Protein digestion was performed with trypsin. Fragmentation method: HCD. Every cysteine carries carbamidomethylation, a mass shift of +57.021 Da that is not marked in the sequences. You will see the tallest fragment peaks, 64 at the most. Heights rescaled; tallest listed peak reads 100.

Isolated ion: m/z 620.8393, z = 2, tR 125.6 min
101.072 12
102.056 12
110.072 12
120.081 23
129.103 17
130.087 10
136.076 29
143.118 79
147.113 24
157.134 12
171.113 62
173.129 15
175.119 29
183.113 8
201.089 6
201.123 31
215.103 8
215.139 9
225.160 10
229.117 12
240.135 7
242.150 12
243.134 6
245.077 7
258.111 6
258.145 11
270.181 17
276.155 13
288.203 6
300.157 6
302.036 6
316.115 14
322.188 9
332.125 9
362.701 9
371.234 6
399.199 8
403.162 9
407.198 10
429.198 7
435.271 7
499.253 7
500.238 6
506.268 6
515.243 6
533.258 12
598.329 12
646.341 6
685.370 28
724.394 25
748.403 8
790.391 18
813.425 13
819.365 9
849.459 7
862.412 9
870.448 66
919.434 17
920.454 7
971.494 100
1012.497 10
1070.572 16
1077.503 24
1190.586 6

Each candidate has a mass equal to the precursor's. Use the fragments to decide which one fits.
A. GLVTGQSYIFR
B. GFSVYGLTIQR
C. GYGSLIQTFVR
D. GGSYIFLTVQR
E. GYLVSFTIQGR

Option A, GLVTGQSYIFR. Matched b and y ion counts: 11 for A, 1 for B, 1 for C, 1 for D and 1 for E.

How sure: secure
Fragment annotation:
101.07: immonium Q
120.08: immonium F
136.08: immonium Y
143.12: a2
171.11: b2
173.13: internal-VT-CO
175.12: y1
183.11: internal-VT-H2O
201.12: internal-VT
240.14: internal-VTG-H2O
258.15: internal-VTG
270.18: b3
322.19: y2
435.27: y3
598.33: y4
685.37: y5
813.43: y6
870.45: y7
971.49: y8
1070.57: y9